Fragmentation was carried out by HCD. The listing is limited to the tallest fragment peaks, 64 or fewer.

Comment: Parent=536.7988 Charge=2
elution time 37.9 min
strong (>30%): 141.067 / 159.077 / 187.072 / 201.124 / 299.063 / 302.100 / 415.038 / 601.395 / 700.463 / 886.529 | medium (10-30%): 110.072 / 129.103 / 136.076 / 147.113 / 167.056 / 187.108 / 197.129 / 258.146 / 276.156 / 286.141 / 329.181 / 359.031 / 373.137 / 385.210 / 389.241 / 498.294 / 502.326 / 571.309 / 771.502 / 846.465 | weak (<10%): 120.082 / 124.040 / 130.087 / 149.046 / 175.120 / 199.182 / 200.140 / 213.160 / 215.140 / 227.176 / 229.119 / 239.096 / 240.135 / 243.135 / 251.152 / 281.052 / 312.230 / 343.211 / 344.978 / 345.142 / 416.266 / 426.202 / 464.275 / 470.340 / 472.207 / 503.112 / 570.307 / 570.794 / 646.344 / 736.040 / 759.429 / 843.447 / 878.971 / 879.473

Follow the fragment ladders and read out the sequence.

The neutral mass calculated from the precursor m/z 536.7988 and charge 2+ is 1071.583 Da.

The y-ion series, read from the C-terminus, with a start of 19.018 (water plus a proton):
y1 147.113: +128.095 = K
y2 276.156: +129.043 = E
y3 389.241: +113.085 = L/I
y4 502.326: +113.085 = L/I
y5 601.395: +99.069 = V
y6 700.463: +99.068 = V
y7 771.502: +71.039 = A
y8 886.529: +115.027 = D
From the final y ion to the full peptide (MH+): 186.06 = a gap that may be W, or A + D, or E + G (this step gives no order)

b series, read from the N-terminus, starting from a proton (1.007):
b(n) 187.072: +186.065 = a gap that may be W, or A + D, or E + G (this step gives no order)
b(n) 302.100: +115.028 = D
b(n) 373.137: +71.037 = A
b(n) 472.207: +99.070 = V

These steps get as far as (186.065 Da)DAVVLLEK, leaving the gaps open. Read L as L or I.

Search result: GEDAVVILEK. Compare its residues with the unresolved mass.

Gap 186.065 -> GE (186.064)
Total: 1071.581 Da calculated, 1071.583 Da from the precursor.

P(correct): 99%
Annotated peaks:
147.113,y1
276.156,y2
389.241,y3
502.326,y4
601.395,y5
700.463,y6
771.502,y7
886.529,y8
187.072,b2
302.100,b3
373.137,b4
472.207,b5
129.103,y1-18
130.087,y1-17
258.146,y2-18
159.077,a2
345.142,a4
199.182,internal IL-28
213.160,internal VI
215.140,internal LE-28
227.176,internal IL
243.135,internal LE
286.141,internal DAV
312.230,internal VVI
385.210,internal DAVV